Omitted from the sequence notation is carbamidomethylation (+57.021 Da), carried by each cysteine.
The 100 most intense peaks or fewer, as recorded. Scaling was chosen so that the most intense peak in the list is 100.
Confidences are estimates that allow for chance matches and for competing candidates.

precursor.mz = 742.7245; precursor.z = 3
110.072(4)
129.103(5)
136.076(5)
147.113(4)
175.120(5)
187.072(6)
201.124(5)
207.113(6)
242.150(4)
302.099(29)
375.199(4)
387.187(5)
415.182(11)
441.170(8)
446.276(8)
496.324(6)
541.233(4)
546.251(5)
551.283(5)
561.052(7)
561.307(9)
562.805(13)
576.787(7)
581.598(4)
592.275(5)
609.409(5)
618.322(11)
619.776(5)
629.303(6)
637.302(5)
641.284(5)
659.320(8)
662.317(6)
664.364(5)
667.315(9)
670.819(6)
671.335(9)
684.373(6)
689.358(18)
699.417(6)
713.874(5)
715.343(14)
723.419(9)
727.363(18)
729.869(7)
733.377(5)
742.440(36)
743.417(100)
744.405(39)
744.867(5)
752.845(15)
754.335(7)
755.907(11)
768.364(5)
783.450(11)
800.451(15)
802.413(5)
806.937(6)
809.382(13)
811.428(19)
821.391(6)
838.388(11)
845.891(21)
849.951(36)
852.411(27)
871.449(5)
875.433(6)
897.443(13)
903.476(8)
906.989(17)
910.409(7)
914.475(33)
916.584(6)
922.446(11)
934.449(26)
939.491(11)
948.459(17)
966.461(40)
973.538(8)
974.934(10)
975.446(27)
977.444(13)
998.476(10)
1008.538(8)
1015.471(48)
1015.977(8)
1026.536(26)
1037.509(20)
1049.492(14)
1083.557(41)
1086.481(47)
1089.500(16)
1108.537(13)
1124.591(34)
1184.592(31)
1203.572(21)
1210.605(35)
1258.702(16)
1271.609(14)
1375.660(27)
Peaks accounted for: 849.951 (y15++), 302.099 (b3), 934.449 (b17++), 752.845 (b14++), 1049.492 (b10-H2O), 809.382 (b15++), 755.907 (y13++), 415.182 (b4), 496.324 (y4), 916.584 (y8), 187.072 (b2), 129.103 (y1-H2O), 609.409 (y5), 387.187 (a4), 147.113 (y1), 110.072 (immonium H)
Sequences that fit:
#1 DADLISTHDVQDGHIIHLVK | 0.99
Modified residues: none
Molecular formula: C97H156N28O32
Precursor mass error: +3.4 ppm
Cleavages seen: 11 of 19
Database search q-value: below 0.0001
Source protein: Ubiquitin family protein (BN1205_064130, B6KDY1)
Observed mass: 2225.152 Da
Order taken from the database: D1-A2, S6-T7, H8-D12, G13-H14, L18-V19

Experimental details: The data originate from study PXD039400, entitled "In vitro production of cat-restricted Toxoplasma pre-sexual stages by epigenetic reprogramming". Species listed for the study: Homo sapiens and Toxoplasma gondii RH. Experimental condition: strain: RH AP2XII-1 mAID / AP2XI-2 mAID; material: infected human foreskin fibroblast cells; genotype: AP2XII-1 and AP2XI-2 conditional double knockdown (auxin-inducible degron); treatment: indole-3-acetic acid (AP2 depletion); time: 48 h; medium: DMEM with 10% fetal bovine serum. For digestion, trypsin was used. These spectra were measured on Q Exactive HF.